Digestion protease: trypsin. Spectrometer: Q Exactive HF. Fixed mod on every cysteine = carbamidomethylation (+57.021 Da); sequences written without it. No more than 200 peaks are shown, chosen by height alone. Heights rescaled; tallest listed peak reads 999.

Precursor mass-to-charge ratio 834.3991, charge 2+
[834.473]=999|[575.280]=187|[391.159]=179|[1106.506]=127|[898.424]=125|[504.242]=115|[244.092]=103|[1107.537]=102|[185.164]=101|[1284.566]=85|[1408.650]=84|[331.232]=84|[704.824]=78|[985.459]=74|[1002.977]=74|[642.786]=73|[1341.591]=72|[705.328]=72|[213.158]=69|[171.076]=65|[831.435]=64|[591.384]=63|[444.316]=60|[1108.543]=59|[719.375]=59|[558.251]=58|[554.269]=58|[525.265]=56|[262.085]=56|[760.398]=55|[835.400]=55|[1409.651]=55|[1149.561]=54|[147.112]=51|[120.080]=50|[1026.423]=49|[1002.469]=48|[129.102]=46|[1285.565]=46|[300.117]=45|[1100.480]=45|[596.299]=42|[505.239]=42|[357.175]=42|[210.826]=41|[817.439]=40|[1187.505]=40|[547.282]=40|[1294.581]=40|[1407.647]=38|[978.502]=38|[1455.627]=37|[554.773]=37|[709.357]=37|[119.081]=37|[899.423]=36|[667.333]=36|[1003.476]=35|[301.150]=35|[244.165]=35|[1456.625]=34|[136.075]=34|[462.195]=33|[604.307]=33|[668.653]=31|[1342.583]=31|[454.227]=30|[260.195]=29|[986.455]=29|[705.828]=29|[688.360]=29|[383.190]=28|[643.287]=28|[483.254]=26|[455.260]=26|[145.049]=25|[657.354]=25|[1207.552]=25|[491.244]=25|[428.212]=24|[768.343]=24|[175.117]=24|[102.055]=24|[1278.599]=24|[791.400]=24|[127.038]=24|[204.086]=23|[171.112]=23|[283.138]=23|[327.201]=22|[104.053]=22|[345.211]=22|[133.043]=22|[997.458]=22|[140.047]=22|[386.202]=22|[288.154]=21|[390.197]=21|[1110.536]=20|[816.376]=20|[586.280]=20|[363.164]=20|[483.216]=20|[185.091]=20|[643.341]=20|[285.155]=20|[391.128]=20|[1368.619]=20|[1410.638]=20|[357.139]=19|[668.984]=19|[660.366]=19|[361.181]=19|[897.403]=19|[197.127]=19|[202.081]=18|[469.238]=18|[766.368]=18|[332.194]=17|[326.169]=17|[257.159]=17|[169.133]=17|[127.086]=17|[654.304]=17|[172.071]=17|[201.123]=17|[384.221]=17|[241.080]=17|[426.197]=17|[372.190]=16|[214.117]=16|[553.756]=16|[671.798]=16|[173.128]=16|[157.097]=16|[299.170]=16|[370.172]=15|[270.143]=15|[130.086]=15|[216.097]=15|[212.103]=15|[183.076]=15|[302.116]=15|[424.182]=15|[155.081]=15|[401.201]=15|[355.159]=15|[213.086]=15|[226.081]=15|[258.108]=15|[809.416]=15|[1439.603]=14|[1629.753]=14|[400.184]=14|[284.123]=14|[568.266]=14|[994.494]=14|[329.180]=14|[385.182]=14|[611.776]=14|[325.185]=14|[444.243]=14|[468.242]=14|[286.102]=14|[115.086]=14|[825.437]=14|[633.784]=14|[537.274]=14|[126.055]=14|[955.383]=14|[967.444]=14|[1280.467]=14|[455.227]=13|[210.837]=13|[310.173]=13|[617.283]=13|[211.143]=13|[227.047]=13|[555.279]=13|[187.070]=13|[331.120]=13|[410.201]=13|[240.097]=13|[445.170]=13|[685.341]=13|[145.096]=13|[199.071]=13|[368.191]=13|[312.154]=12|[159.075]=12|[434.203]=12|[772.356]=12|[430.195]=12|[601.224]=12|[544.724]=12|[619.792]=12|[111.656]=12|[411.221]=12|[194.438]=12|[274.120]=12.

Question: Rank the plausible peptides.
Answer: IVNGPSDSPFEGGTYK (near certain)

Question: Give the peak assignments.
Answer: 147.112 = y1, 310.173 = y2, 411.221 = y3, 468.242 = y4, 525.265 = y5, 654.304 = y6, 898.424 = y8, 985.459 = y9, 1100.480 = y10, 1187.505 = y11, 1284.566 = y12, 642.786 = y12^2, 1341.591 = y13, 1455.627 = y14, 213.158 = b2, 327.201 = b3, 384.221 = b4, 129.102 = y1-H2O, 130.086 = y1-NH3, 967.444 = y9-H2O, 633.784 = y12-H2O^2, 997.458 = b10-NH3, 185.164 = a2, 216.097 = int. GGT, 226.081 = int. EGG-H2O, 244.092 = int. EGG, 300.117 = int. PSD, 357.139 = int. GPSD, 368.191 = int. VNGP, 391.159 = int. FEGG, 102.055 = immonium E, 120.080 = immonium F, 136.075 = immonium Y, 643.287 = y12^2 iso1, 899.423 = y8 iso1, 986.455 = y9 iso1, 1285.565 = y12 iso1, 1456.625 = y14 iso1

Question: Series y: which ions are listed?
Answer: y1, y2, y3, y4, y5, y6, y8, y9, y10, y11, y12, y13 and y14.

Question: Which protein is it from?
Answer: Ubiquitin-conjugating enzyme E2 N (LOC116301426, A0A6P8IHZ7, Actinia tenebrosa), residues 39 to 54.

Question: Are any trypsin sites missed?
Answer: Count: 0.

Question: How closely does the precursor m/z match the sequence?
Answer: m/z (calc) = 834.3992; error = -0.1 ppm.